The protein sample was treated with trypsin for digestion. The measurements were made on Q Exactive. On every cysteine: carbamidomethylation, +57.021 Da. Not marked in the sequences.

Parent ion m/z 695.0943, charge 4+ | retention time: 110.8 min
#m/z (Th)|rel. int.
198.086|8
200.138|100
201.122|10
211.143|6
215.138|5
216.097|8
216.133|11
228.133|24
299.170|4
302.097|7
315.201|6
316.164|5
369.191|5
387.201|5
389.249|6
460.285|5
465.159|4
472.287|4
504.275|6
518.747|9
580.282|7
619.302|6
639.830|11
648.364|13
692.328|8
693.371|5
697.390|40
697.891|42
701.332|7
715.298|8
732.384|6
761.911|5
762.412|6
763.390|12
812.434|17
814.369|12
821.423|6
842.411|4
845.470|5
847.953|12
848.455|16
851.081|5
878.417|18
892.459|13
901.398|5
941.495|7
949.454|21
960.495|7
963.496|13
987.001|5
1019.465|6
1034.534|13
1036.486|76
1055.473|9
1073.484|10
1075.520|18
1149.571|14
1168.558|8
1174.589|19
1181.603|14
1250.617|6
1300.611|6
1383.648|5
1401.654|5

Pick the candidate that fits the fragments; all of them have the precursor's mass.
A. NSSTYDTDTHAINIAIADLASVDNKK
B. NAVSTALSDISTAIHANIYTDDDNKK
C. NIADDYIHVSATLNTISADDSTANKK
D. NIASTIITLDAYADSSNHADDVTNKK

NIADDYIHVSATLNTISADDSTANKK, candidate C.

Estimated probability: 99%
Annotation: internal-NT-H2O at 198.086, a2+ at 200.138, internal-IS at 201.122, internal-TL at 215.138, internal-NT at 216.097, b2+ at 228.133, b3+ at 299.170, internal-ADD at 302.097, y3+ at 389.249, y4+ at 460.285, internal-ADDY at 465.159, y10++ at 518.747, y6+ at 648.364, y7+ at 763.390, y8+ at 878.417, y9+ at 949.454, y19++ at 987.001, y10-NH3+ at 1019.465, y20-H2O++ at 1034.534, y10+ at 1036.486, y11+ at 1149.571, y12+ at 1250.617, b12+ at 1300.611